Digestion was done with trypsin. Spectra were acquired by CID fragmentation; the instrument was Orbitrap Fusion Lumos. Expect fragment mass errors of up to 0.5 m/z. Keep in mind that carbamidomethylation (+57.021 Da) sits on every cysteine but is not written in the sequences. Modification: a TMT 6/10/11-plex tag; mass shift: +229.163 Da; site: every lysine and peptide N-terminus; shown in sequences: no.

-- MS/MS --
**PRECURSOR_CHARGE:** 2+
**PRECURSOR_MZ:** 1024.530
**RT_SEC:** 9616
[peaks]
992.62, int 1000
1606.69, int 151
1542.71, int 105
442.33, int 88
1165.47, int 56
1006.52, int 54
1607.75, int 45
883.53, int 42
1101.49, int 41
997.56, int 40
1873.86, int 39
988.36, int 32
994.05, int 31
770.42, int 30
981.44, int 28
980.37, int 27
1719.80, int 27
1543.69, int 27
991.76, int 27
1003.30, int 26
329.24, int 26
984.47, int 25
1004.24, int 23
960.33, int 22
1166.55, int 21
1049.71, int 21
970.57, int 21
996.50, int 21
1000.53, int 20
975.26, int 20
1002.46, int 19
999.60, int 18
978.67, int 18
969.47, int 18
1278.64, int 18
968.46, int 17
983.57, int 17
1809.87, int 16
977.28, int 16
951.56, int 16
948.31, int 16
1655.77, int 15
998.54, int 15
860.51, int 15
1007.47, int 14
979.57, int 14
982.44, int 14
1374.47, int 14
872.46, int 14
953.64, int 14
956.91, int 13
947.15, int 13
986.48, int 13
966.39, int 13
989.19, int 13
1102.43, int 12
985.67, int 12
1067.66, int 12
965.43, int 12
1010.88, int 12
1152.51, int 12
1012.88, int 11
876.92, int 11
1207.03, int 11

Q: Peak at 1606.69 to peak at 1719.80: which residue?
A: Spacing 113.11 -> leucine or isoleucine (L/I), residue mass 113.08.

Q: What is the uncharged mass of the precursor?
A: 2047.045 Da. Working: subtract the proton mass 1.00728 from the m/z, then multiply by 2.

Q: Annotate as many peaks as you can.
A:
b1	329.24
b2	442.33
b6	883.53
y8	981.44
y8 isotope	982.44
b8-H2O	1049.71
y10	1165.47
y10 isotope	1166.55
y14	1606.69
y14 isotope	1607.75
y15	1719.80
b15	1873.86

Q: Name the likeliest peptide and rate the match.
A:
1) VIPACLPSPNYM[Oxidation]VADR, probability 99%